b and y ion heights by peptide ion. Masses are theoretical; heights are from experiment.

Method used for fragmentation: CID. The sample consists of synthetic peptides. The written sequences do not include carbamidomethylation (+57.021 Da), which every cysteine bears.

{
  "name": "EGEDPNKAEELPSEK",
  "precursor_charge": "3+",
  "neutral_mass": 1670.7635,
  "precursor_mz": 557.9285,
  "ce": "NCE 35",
  "msms": [[182.097,1,"y3²⁺"],[187.071,1,"b2"],[230.624,7,"y4²⁺"],[276.155,1,"y2"],[287.166,3,"y5²⁺"],[316.114,1,"b3"],[351.687,3,"y6²⁺"],[363.187,4,"y3"],[385.669,2,"b7²⁺"],[416.208,8,"y7²⁺"],[421.188,2,"b8²⁺"],[431.141,2,"b4"],[451.727,7,"y8²⁺"],[460.240,97,"y4"],[485.709,4,"b9²⁺"],[515.774,4,"y9²⁺"],[528.194,1,"b5"],[550.231,1,"b10²⁺"],[573.324,31,"y5"],[606.773,9,"b11²⁺"],[621.322,100,"y11²⁺"],[642.237,1,"b6"],[655.299,1,"b12²⁺"],[678.836,13,"y12²⁺"],[702.367,49,"y6"],[743.357,4,"y13²⁺"],[763.336,1,"b14²⁺"],[770.332,2,"b7"],[771.868,1,"y14²⁺"],[831.409,25,"y7"],[841.369,1,"b8"],[902.447,3,"y8"],[970.411,1,"b9"],[1030.542,1,"y9"],[1099.454,1,"b10"],[1212.538,1,"b11"]]
}

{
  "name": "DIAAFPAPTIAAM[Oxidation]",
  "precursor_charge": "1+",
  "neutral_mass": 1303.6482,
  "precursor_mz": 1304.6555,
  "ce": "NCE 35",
  "msms": [[371.193,1,"b4"],[421.212,1,"y4"],[518.261,1,"b5"],[522.259,1,"y5"],[615.314,1,"b6"],[619.312,40,"y6"],[686.351,3,"b7"],[690.349,2,"y7"],[783.404,1,"b8"],[787.402,100,"y8"],[884.451,5,"b9"],[934.470,45,"y9"],[997.535,27,"b10"],[1005.507,17,"y10"],[1068.572,20,"b11"],[1076.544,13,"y11"],[1139.609,27,"b12"],[1189.629,1,"y12"]]
}

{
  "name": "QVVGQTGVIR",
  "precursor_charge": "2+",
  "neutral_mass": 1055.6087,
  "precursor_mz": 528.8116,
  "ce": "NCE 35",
  "msms": [[175.119,13,"y1"],[228.134,25,"b2"],[273.174,1,"y5²⁺"],[288.203,43,"y2"],[327.203,14,"b3"],[337.203,5,"y6²⁺"],[365.714,4,"y7²⁺"],[384.224,7,"b4"],[387.271,10,"y3"],[415.248,100,"y8²⁺"],[444.293,54,"y4"],[464.782,2,"y9²⁺"],[545.341,95,"y5"],[613.330,3,"b6"],[670.352,1,"b7"],[673.399,17,"y6"],[730.421,94,"y7"],[769.420,3,"b8"],[829.489,94,"y8"],[882.504,4,"b9"],[928.557,1,"y9"]]
}

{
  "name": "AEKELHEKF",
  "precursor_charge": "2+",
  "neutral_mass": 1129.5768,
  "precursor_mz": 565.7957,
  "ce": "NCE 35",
  "msms": [[166.086,1,"y1"],[201.087,3,"b2"],[286.158,1,"b5²⁺"],[294.181,11,"y2"],[329.182,3,"b3"],[337.187,1,"y5²⁺"],[354.687,1,"b6²⁺"],[401.708,1,"y6²⁺"],[419.209,4,"b7²⁺"],[423.224,9,"y3"],[458.225,10,"b4"],[465.756,50,"y7²⁺"],[483.256,100,"b8²⁺"],[530.277,6,"y8²⁺"],[560.283,4,"y4"],[571.309,2,"b5"],[673.367,11,"y5"],[708.367,22,"b6"],[802.409,16,"y6"],[837.410,27,"b7"],[930.504,10,"y7"],[965.505,2,"b8"],[1059.547,1,"y8"]]
}

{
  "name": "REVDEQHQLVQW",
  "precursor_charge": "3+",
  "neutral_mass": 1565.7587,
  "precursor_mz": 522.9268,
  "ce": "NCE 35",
  "msms": [[193.113,1,"b3²⁺"],[205.097,8,"y1"],[286.151,1,"b2"],[315.148,3,"b5²⁺"],[333.156,4,"y2"],[379.177,1,"b6²⁺"],[385.219,1,"b3"],[405.716,1,"y6²⁺"],[432.224,1,"y3"],[447.707,1,"b7²⁺"],[469.746,1,"y7²⁺"],[500.246,1,"b4"],[511.736,1,"b8²⁺"],[534.267,1,"y8²⁺"],[545.308,1,"y4"],[568.278,6,"b9²⁺"],[617.812,38,"b10²⁺"],[629.289,1,"b5"],[673.367,1,"y5"],[681.842,100,"b11²⁺"],[757.348,1,"b6"],[810.426,1,"y6"],[894.406,1,"b7"],[1022.465,1,"b8"],[1135.549,1,"b9"],[1234.617,1,"b10"]]
}

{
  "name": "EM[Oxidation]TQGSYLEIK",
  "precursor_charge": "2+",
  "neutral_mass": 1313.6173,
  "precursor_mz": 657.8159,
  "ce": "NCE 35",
  "msms": [[260.197,22,"y2"],[277.085,4,"b2"],[333.197,1,"y5²⁺"],[378.133,2,"b3"],[389.239,27,"y3"],[405.224,1,"y7²⁺"],[469.253,3,"y8²⁺"],[502.324,28,"y4"],[506.192,2,"b4"],[519.777,21,"y9²⁺"],[563.213,1,"b5"],[593.295,3,"y10²⁺"],[665.387,18,"y5"],[752.419,17,"y6"],[809.440,100,"y7"],[813.308,1,"b7"],[926.392,3,"b8"],[937.499,18,"y8"],[1038.547,28,"y9"],[1055.435,5,"b9"],[1168.519,4,"b10"]]
}

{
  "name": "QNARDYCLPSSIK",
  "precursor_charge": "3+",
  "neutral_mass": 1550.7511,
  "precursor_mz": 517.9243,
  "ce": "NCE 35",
  "msms": [[147.113,2,"y1"],[235.627,2,"b4²⁺"],[243.109,5,"b2"],[260.197,3,"y2"],[266.160,15,"y5²⁺"],[293.141,2,"b5²⁺"],[314.146,2,"b3"],[322.703,2,"y6²⁺"],[347.229,3,"y3"],[374.672,15,"b6²⁺"],[402.718,9,"y7²⁺"],[434.261,5,"y4"],[454.688,12,"b7²⁺"],[470.247,6,"b4"],[484.250,9,"y8²⁺"],[511.230,6,"b8²⁺"],[531.314,100,"y5"],[559.756,5,"b9²⁺"],[585.274,6,"b5"],[603.272,2,"b10²⁺"],[644.398,25,"y6"],[646.788,8,"b11²⁺"],[655.332,21,"y11²⁺"],[703.330,8,"b12²⁺"],[712.354,10,"y12²⁺"],[748.337,5,"b6"],[804.428,11,"y7"],[908.368,1,"b7"],[967.492,7,"y8"],[1021.452,1,"b8"],[1082.519,1,"y9"],[1118.505,1,"b9"]]
}

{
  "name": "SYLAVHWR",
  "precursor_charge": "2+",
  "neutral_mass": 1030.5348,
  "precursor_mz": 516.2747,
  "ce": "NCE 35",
  "msms": [[175.119,6,"y1"],[251.103,46,"b2"],[299.166,8,"y4²⁺"],[334.685,11,"y5²⁺"],[336.179,1,"b6²⁺"],[361.198,50,"y2"],[364.187,41,"b3"],[391.227,91,"y6²⁺"],[429.219,1,"b7²⁺"],[435.224,27,"b4"],[472.759,11,"y7²⁺"],[498.257,87,"y3"],[534.292,11,"b5"],[597.326,59,"y4"],[668.363,100,"y5"],[671.351,31,"b6"],[781.447,54,"y6"],[857.430,9,"b7"],[944.510,1,"y7"]]
}

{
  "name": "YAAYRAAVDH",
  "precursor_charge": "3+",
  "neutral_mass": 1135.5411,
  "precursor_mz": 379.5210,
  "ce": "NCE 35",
  "msms": [[136.055,8,"y2²⁺"],[156.077,5,"y1"],[221.108,1,"y4²⁺"],[235.108,11,"b2"],[271.104,1,"y2"],[306.145,1,"b3"],[313.158,1,"b5²⁺"],[334.677,2,"y6²⁺"],[348.677,1,"b6²⁺"],[370.172,4,"y3"],[384.195,1,"b7²⁺"],[416.209,6,"y7²⁺"],[433.730,1,"b8²⁺"],[441.209,1,"y4"],[451.728,100,"y8²⁺"],[487.246,37,"y9²⁺"],[491.243,1,"b9²⁺"],[625.309,1,"b5"],[668.347,1,"y6"],[696.346,1,"b6"],[767.383,1,"b7"],[831.411,1,"y7"]]
}

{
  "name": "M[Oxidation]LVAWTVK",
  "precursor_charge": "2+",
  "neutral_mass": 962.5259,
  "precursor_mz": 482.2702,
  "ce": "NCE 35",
  "msms": [[147.113,3,"y1"],[246.181,3,"y2"],[261.127,34,"b2"],[267.158,1,"y4²⁺"],[347.229,13,"y3"],[352.211,1,"y6²⁺"],[360.195,48,"b3"],[431.232,7,"b4"],[533.308,12,"y4"],[604.345,84,"y5"],[617.312,5,"b5"],[703.414,100,"y6"],[718.359,2,"b6"],[816.498,5,"y7"],[817.428,6,"b7"]]
}

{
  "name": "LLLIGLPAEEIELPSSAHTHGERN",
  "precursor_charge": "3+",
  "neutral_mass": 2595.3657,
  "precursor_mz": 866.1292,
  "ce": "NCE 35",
  "msms": [[289.162,1,"y2"],[340.259,6,"b3"],[357.170,1,"y6²⁺"],[418.204,1,"y3"],[425.699,3,"y7²⁺"],[453.344,4,"b4"],[461.218,1,"y8²⁺"],[475.226,1,"y4"],[504.734,1,"y9²⁺"],[510.365,8,"b5"],[548.250,1,"y10²⁺"],[596.776,2,"y11²⁺"],[612.285,1,"y5"],[623.449,9,"b6"],[653.318,1,"y12²⁺"],[713.333,1,"y6"],[717.840,1,"y13²⁺"],[720.502,1,"b7"],[774.382,2,"y14²⁺"],[838.903,4,"y15²⁺"],[850.391,1,"y7"],[903.424,2,"y16²⁺"],[920.582,1,"b9"],[921.429,1,"y8"],[942.527,1,"b18²⁺"],[987.469,100,"y18²⁺"],[993.051,1,"b19²⁺"],[1008.461,1,"y9"],[1044.011,15,"y19²⁺"],[1049.624,1,"b10"],[1061.581,1,"b20²⁺"],[1090.092,1,"b21²⁺"],[1095.493,1,"y10"],[1154.613,1,"b22²⁺"],[1162.708,1,"b11"],[1192.545,1,"y11"],[1232.663,1,"b23²⁺"],[1291.751,1,"b12"],[1305.629,1,"y12"],[1404.835,1,"b13"],[1434.672,1,"y13"],[1501.888,1,"b14"],[1547.756,1,"y14"],[1588.920,1,"b15"],[1676.799,1,"y15"]]
}